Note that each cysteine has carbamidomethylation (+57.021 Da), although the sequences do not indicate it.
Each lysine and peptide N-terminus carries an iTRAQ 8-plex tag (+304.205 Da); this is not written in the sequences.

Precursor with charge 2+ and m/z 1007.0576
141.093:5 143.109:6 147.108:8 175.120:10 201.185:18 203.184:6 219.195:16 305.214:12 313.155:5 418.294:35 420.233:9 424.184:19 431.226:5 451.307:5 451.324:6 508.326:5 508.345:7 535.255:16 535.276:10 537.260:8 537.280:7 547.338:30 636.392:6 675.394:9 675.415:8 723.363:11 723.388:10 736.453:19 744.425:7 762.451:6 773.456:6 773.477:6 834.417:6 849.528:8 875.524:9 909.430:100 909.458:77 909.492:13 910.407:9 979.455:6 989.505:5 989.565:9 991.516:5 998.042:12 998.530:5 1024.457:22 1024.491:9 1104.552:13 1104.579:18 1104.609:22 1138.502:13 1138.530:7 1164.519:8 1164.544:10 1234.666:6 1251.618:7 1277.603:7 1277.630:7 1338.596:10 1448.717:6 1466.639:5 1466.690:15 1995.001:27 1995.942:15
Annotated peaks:
ion	m/z
tag ion	305.214
b1	420.233
y1	451.324
b2	535.276
y4	736.453
b4	834.417
y5	849.528
prec-18^2	998.042
prec-17^2	998.530
b7	1164.544
b8	1277.630
Proposed peptides:
- DDWINTDLPSTK - probable, 90%
Cleavages seen: 6 of 11
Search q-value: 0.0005
Stretches of unproven order: W3-I4, N5-D7, P9-T11

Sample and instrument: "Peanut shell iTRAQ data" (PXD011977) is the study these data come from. Sample species: Arachis hypogaea. The sample: run type: fraction series; material: shell; extract: high-pH reversed-phase peptide fraction; itraq channels: mixed treatment conditions. Protein cleavage by trypsin. MS/MS acquired on TripleTOF 5600.